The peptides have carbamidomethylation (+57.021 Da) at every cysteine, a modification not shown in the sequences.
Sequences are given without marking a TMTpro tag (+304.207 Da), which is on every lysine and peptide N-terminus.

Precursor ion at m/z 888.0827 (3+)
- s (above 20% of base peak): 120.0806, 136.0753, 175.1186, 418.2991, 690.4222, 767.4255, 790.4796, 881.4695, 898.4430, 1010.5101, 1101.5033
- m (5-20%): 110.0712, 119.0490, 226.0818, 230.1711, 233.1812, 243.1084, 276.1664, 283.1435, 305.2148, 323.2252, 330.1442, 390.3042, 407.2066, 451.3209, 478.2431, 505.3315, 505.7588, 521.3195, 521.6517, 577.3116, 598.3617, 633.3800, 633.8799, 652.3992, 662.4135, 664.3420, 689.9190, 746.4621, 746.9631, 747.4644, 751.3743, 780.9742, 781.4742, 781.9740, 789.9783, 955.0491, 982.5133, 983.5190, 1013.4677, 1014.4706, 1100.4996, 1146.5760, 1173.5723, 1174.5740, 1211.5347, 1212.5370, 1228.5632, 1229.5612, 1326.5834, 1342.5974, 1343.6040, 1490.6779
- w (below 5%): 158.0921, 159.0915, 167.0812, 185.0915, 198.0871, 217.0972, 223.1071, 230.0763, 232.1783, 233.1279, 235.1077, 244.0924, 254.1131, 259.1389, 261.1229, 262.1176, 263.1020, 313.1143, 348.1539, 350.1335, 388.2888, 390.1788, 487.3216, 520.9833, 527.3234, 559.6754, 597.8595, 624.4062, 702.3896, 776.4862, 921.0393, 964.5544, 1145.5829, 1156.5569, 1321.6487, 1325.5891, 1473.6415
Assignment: ISFDNEYFNQSDFSSVAMTR
Certainty: 0.99
Could also be: -
Chemical formula: C111[13C]7H173N27[15N]2O39S; Monoisotopic mass: 2661.2342 Da; Matched intensity: 62%; Backbone bonds with an ion: 19 of 19; From protein: Kinesin-like protein KIF1B (KIF1B, O60333); Residues: 1034-1053; Order taken from the database: none
Fragment assignments:
120.08  F immonium
136.08  Y immonium
158.09  y1-NH3
175.12  y1
217.10  internal SF-H2O
226.08  internal NE-H2O
230.08  internal DN
235.11  internal SF
243.11  internal NQ
244.09  internal NE
259.14  y2-NH3
262.12  internal FN
263.10  internal FD
276.17  y2
305.21  tag ion
350.13  internal SFD
390.18  y3-NH3
390.30  a1
407.21  y3
418.30  b1
478.24  y4
487.32  b2-H2O
505.33  b2
577.31  y5
624.41  a3
652.40  b3
664.34  y6
751.37  y7
767.43  b4
881.47  b5
898.44  y8
982.51  a6
983.52  a6 13C
1010.51  b6
1013.47  y9
1014.47  y9 13C
1100.50  y10
1145.58  a7
1156.56  b7-NH3
1173.57  b7
1174.57  b7 13C
1211.53  y11-NH3
1212.54  y11-NH3 13C
1228.56  y11
1229.56  y11 13C
1325.59  y12-NH3
1342.60  y12
1343.60  y12 13C

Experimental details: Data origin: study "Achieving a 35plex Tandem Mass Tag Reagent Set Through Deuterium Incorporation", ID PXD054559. Sample species: Homo sapiens. Sample conditions: material: cells. Enzyme: trypsin. Peptides were fragmented with HCD.